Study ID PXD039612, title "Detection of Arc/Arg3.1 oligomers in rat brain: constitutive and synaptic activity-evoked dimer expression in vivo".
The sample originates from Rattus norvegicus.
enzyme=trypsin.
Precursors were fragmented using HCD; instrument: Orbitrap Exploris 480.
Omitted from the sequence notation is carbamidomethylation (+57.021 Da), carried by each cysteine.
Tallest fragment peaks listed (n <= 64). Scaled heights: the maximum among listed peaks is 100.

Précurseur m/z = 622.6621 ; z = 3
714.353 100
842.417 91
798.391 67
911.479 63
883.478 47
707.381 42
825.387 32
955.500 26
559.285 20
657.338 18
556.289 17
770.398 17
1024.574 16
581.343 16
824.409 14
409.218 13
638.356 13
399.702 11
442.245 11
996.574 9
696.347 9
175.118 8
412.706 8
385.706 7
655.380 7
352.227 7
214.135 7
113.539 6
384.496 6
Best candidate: VRLPDGCLLQGTFYAR (prob. 0.99)
Precursor error: +1.4 ppm; Intensity explained: 84%; Bonds covered: 10 of 15; From protein: UBX domain protein 6 (Ubxn6, A0A0G2K012); Location: 423-438; Taxon: Rattus norvegicus
Interpreted peaks:
- y1, 175.12
- y3, 409.22
- y4, 556.29
- y5, 657.34
- y6, 714.35
- y7, 842.42
- y8, 955.50
- b5, 581.34
- b6, 638.36
- b7, 798.39
- b7++, 399.70
- b8, 911.48
- b9, 1024.57
- y6-H2O, 696.35
- y7-H2O, 824.41
- y7-NH3, 825.39
- y7-H2O++, 412.71
- a7, 770.40
- a8, 883.48
- a9, 996.57